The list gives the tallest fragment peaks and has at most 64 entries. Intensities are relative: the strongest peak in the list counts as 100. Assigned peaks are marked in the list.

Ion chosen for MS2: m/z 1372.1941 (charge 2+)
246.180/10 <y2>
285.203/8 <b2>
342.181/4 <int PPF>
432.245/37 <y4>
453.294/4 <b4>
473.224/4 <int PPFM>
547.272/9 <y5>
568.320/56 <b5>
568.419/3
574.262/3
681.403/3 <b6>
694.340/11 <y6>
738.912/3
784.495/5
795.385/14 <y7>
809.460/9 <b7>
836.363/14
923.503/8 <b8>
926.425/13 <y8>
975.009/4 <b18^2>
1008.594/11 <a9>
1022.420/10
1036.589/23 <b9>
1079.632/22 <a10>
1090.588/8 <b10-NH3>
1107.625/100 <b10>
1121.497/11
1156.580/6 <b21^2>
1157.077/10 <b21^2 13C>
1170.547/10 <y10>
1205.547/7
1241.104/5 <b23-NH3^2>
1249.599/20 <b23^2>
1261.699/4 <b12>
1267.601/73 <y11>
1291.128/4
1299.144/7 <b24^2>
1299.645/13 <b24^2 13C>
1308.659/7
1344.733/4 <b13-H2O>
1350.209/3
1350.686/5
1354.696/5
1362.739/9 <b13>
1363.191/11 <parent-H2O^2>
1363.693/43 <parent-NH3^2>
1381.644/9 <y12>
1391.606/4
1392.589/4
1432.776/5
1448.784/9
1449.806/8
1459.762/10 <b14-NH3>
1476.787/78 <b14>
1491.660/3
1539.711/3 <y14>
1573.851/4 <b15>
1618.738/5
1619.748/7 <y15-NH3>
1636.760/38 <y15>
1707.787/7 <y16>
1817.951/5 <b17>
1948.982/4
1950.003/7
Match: RKPADLQNLAPGTNPPFMTFDGEVK, near certain, 99%
Molecular formula: C122H191N33O37S | Intensity explained: 85% | Backbone bonds with an ion: 20 of 24 | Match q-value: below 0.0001 | Protein: Chloride intracellular channel protein 6 (CLIC6, Q96NY7) | Neutral mass: 2742.374 Da | Residues whose order the peaks leave open: R1-K2, P3-A4, P16-F17, G22-E23

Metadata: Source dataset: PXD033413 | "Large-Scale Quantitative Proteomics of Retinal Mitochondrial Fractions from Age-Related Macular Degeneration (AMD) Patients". The sample was sourced from Homo sapiens. Sample conditions: material: retinal pigment epithelium, organelle-enriched fraction; clinical group: early AMD (Minnesota Grading System stage 2). The proteins underwent trypsin digestion. For these measurements the instrument was Orbitrap Fusion Lumos.